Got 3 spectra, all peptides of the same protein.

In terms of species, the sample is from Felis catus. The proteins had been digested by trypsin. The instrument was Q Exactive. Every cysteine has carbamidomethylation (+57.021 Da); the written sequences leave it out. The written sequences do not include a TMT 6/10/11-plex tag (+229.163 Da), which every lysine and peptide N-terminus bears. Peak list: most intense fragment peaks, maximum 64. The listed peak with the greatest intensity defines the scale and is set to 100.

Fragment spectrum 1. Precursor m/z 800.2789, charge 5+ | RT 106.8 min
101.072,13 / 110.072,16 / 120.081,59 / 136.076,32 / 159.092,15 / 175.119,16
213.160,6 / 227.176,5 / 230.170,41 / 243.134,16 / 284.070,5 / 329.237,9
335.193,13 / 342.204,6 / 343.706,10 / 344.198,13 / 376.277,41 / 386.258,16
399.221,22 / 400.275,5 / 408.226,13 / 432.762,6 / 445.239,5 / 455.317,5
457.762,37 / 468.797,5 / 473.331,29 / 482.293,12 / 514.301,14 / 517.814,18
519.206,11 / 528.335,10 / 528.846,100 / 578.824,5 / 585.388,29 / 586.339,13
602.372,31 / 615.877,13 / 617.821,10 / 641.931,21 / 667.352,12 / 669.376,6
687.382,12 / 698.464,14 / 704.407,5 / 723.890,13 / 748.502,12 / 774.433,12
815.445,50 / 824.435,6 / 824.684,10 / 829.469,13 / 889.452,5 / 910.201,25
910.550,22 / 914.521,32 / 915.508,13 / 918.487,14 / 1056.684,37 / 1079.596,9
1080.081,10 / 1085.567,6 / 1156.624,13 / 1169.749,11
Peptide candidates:
  VAEGTQVLELPFKGDDITMVLILPKPEK (near certain)
Explained peaks: y1 = 376.277, y3 = 602.372, y5 = 1056.684, y5^2 = 528.846, y6 = 1169.749, y6^2 = 585.388, y7^2 = 641.931, y8^2 = 698.464, y18^3 = 910.201, b1 = 329.237, b2 = 400.275, b4 = 586.339, b5 = 687.382, b6 = 815.445, b7 = 914.521, b9 = 1156.624, b16^2 = 1079.596, b5-18 = 669.376, internal-VL = 213.160, internal-LI = 227.176, internal-LE = 243.134, internal-VLE = 342.204, internal-MVL = 344.198, internal-PK = 455.317, internal-PFKGD = 774.433, imm. Q = 101.072, imm. F = 120.081, whole tag = 230.170

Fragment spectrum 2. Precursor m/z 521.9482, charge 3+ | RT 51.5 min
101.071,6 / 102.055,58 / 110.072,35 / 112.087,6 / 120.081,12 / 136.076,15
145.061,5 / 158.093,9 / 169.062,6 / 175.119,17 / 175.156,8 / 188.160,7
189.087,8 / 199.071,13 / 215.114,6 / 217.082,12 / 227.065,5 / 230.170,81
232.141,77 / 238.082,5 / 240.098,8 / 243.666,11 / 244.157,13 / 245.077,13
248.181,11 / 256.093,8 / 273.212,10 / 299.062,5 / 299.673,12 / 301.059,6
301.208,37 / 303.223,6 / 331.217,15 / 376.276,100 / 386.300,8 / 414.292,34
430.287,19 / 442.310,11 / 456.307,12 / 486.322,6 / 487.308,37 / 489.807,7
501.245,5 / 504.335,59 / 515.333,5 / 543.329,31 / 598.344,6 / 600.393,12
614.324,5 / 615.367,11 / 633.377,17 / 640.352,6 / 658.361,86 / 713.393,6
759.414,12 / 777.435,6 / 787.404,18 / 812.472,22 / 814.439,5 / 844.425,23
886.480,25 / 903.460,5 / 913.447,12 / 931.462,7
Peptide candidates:
  AIEDEGSEQK (near certain)
Explained peaks: y1 = 376.276, y2 = 504.335, y3 = 633.377, y5 = 777.435, b1 = 301.208, b2 = 414.292, b3 = 543.329, b4 = 658.361, b5 = 787.404, b6 = 844.425, b7 = 931.462, y2-18 = 486.322, y2-17 = 487.308, y2-17^2 = 244.157, y3-18 = 615.367, y5-18 = 759.414, b4-18 = 640.352, b7-18 = 913.447, a1 = 273.212, a2 = 386.300, a7 = 903.460, internal-GS = 145.061, internal-SE-28 = 189.087, internal-SE-18 = 199.071, internal-SE = 217.082, internal-ED-18 = 227.065, internal-ED = 245.077, imm. Q = 101.071, imm. E = 102.055, whole tag = 230.170
Further peaks fit a co-eluting peptide: TVIGPDGR/2 at m/z 522.31, with y1 = 175.119, y2 = 232.141, b2 = 430.287, y5 = 501.245, b4 = 600.393, y6 = 614.324, y7 = 713.393, b6 = 812.472

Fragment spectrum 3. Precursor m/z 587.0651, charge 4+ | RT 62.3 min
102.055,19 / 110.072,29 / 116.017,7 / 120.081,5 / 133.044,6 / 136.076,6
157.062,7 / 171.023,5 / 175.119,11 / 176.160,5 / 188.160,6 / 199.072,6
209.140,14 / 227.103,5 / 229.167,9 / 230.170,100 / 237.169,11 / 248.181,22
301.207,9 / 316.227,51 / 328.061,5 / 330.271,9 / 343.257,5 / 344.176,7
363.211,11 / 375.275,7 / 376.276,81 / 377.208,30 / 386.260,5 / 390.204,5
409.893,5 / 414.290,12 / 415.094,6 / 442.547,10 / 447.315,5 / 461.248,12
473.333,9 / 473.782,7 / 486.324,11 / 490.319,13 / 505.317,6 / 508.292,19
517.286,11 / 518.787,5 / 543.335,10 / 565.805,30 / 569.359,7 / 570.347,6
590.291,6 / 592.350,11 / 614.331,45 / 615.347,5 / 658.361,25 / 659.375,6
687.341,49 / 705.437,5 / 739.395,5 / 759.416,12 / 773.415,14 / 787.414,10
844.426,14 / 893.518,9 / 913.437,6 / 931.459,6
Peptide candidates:
  AIEDEGSEQKIPEATNR (near certain)
Explained peaks: y1 = 175.119, y3 = 390.204, y4 = 461.248, y5 = 590.291, y6 = 687.341, y6^2 = 344.176, b1 = 301.207, b2 = 414.290, b3 = 543.335, b4 = 658.361, b5 = 787.414, b6 = 844.426, b7 = 931.459, b10^2 = 773.415, y8-18^2 = 570.347, b7-18 = 913.437, imm. E = 102.055, whole tag = 230.170

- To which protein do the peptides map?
  Serpin family C member 1 (SERPINC1, A0ABI7WBG2).

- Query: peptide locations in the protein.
  AIEDEGSEQK (107-116), AIEDEGSEQKIPEATNR (107-123), VAEGTQVLELPFKGDDITMVLILPKPEK (340-367).

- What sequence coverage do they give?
  Out of 463 residues, 45; that is 10%.